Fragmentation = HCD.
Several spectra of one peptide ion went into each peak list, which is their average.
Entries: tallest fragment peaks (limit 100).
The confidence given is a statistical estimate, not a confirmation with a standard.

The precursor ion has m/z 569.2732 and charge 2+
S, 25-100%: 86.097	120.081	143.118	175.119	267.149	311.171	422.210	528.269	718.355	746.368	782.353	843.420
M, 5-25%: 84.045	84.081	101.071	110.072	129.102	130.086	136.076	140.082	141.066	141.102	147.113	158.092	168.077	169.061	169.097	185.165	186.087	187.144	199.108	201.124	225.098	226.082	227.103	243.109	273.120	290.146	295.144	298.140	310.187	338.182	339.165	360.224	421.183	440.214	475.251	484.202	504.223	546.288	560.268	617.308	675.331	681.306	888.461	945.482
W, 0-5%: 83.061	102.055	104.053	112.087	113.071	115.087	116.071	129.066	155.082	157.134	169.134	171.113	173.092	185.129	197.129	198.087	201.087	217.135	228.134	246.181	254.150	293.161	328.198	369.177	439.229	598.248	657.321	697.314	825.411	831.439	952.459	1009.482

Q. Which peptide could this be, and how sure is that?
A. QGGITLM(ox)MDR (fairly confident)

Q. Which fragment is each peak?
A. imm Q-NH3 at 84.045 | imm L/I at 86.097 | a1 at 101.071 | imm M at 104.053 | imm R-NH3 at 112.087 | a2 at 158.092 | b2-H2O at 168.077 | b2-NH3 at 169.061 | y1 at 175.119 | b2 at 186.087 | b3-H2O at 225.098 | b3-NH3 at 226.082 | internal GGI at 228.134 | b3 at 243.109 | y2-NH3 at 273.120 | y2 at 290.146 | b4-H2O at 338.182 | b4-NH3 at 339.165 | y3 at 421.183 | b5-H2O at 439.229 | b5-NH3 at 440.214 | internal ITLM(ox) at 475.251 | y4-CH4SO at 504.223 | prec-H2O^2+ at 560.268 | y5-CH4SO at 617.308 | y5 at 681.306 | y6-CH4SO at 718.355 | y6 at 782.353 | y7-CH4SO at 831.439 | y8-CH4SO at 888.461 | y9-CH4SO at 945.482 | y8 at 952.459 | y9 at 1009.482

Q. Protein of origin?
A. Ketol-acid reductoisomerase (NADP(+)) (ilvC, P05793), residues 267 to 276.

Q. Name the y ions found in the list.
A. y1, y2, y3, y5, y6, y8 and y9.

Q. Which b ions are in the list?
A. b2 and b3.